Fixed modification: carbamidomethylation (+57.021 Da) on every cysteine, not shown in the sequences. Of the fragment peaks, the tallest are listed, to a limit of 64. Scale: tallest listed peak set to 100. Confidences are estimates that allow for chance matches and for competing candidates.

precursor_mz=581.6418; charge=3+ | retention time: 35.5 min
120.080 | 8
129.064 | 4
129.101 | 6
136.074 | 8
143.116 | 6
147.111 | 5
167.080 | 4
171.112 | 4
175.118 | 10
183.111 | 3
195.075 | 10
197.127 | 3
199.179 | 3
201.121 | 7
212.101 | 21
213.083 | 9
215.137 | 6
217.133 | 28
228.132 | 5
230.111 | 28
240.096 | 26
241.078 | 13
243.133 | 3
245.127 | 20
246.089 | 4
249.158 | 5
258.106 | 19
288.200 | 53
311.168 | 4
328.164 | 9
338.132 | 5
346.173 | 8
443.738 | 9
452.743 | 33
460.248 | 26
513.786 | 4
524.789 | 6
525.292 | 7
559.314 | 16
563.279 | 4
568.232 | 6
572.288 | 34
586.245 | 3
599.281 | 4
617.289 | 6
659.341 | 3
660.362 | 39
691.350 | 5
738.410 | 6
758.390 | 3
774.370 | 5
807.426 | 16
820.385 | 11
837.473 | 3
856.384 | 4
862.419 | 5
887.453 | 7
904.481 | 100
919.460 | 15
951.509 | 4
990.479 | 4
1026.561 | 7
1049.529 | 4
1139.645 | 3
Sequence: INMNMIGLDNRPQVK, 0.90
Theoretical neutral mass: 1741.8967 Da | Bonds covered: 6 of 14 | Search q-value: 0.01 | Precursor neutral mass: 1741.904 Da | Order not fixed by the main ion series: I1-N2, M3-M5, D9-V14
Annotated peaks:
m/z 129.10: y1-H2O
m/z 147.11: y1
m/z 228.13: b2
m/z 513.79: y9(2+)
m/z 586.25: b5-H2O
m/z 758.39: y13(2+)
m/z 774.37: b7
m/z 887.45: b8
m/z 1026.56: y9
m/z 1139.65: y10

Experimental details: The enzyme used for digestion was trypsin. The peptide ions were fragmented by HCD; the mass spectrometer was Orbitrap Exploris 480.